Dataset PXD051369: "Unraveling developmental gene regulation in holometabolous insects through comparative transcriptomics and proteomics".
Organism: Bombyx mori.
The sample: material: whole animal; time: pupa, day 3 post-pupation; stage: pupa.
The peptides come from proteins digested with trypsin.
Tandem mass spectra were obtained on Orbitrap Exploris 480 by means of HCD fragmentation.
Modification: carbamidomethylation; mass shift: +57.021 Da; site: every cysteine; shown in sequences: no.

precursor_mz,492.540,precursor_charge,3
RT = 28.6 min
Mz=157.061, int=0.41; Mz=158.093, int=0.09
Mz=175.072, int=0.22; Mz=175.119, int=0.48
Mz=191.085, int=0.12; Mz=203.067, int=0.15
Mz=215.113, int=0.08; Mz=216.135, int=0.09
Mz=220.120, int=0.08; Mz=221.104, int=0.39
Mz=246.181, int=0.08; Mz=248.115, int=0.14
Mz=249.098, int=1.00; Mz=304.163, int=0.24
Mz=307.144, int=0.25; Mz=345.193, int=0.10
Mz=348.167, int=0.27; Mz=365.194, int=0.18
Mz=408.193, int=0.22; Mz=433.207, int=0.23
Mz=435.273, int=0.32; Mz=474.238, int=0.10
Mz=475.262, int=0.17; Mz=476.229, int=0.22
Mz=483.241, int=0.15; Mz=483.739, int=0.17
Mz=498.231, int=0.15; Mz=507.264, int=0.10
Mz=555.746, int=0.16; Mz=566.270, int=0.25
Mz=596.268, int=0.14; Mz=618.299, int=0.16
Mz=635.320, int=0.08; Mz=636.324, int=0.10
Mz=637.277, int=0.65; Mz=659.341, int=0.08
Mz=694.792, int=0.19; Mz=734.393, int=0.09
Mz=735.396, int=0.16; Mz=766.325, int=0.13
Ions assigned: 175.119 is y1 +R, 304.163 is y2 +E, 433.207 is y3 +E, 596.268 is y4 +Y, 498.231 is y7(2+) +RNE, 555.746 is y8(2+) +D, 637.277 is y9(2+) +Y, 694.792 is y10(2+) +D, 203.067 is b2 +SD, 158.093 is y1-NH3, 175.072 is a2
Best hit: SDYDRNEYEER (prob. 99%)
Modified residues: none
Formula: C60H86N18O26
Monoisotopic mass: 1474.5961 Da
Cleavages seen: 8 of 10
Protein match: Sericin 2 (Ser2, D2WL76)
Location: 158-168
Organism: Bombyx mori
Neutral mass: 1474.598 Da